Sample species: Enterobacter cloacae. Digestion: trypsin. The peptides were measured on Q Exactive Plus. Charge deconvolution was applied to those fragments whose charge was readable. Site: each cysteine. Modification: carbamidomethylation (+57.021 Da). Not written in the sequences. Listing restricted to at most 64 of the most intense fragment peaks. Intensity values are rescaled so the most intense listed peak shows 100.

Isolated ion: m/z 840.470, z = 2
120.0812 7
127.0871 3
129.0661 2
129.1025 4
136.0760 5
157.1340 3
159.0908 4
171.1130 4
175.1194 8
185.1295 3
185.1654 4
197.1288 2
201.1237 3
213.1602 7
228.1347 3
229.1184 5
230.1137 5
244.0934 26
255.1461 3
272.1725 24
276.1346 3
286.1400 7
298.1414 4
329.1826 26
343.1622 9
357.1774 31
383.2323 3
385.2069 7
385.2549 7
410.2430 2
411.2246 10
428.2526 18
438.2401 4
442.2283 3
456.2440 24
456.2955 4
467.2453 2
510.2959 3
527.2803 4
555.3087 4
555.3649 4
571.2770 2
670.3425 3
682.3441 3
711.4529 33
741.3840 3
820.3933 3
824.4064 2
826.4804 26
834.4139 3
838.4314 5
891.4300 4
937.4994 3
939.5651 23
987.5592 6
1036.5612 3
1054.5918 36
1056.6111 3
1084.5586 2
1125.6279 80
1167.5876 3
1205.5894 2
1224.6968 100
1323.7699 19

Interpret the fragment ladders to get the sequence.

With m/z 840.470 and charge 2+, the precursor has a neutral mass of 1678.925 Da.

y ladder (C-terminus first), start = water + proton (19.018):
y1 175.1194: +156.1016 = R
y2 272.1725: +97.0531 = P
y3 385.2549: +113.0824 = L/I
y4 456.2955: +71.0406 = A
y5 555.3649: +99.0694 = V
y 711.4529: +156.0880 = a gap, perhaps R, or G + V
y 826.4804: +115.0275 = D
y 939.5651: +113.0847 = L/I
y 1054.5918: +115.0267 = D
y 1125.6279: +71.0361 = A
y 1224.6968: +99.0689 = V
y 1323.7699: +99.0731 = V
MH+ exceeds the last y ion by 356.16, corresponding to an unassigned stretch

Take a proton (1.007) as the start and read the b series from the N-terminus:
b 129.0661: +128.0588 = a gap, perhaps Q, or A + G
b 244.0934: +115.0273 = D
b 357.1774: +113.0840 = L/I
b 456.2440: +99.0666 = V
b 741.3840: +285.1400 = a gap, perhaps E + R, or V + W

The steps fix [gap 128.0588]DLVVADLD[gap 156.0880]VALPR, where a mass stands for residues that they leave open. Leu and Ile weigh the same, so both are written L.

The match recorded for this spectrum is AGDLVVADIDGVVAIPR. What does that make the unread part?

AG accounts for the 128.0588 gap (calc. 128.059).
GV accounts for the 156.0880 gap (calc. 156.090).
Calculated mass 1678.925 Da; observed 1678.925 Da.

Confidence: near certain, 99%
Fragment ions: 129.0661: b2, 157.1340: int(AI-CO), 171.1130: int(VA), 175.1194: y1, 185.1295: int(AI), 185.1654: int(LV-CO), 201.1237: int(DL-CO), 213.1602: int(LV), 229.1184: int(DL), 244.0934: b3, 255.1461: y2-NH3, 272.1725: y2, 286.1400: int(GDL), 329.1826: a4, 357.1774: b4, 385.2069: int(GDLV), 385.2549: y3, 428.2526: a5, 438.2401: b5-H2O, 456.2440: b5, 456.2955: y4, 555.3649: y5, 711.4529: y7, 741.3840: b8, 826.4804: y8, 939.5651: y9, 1054.5918: y10, 1125.6279: y11, 1224.6968: y12, 1323.7699: y13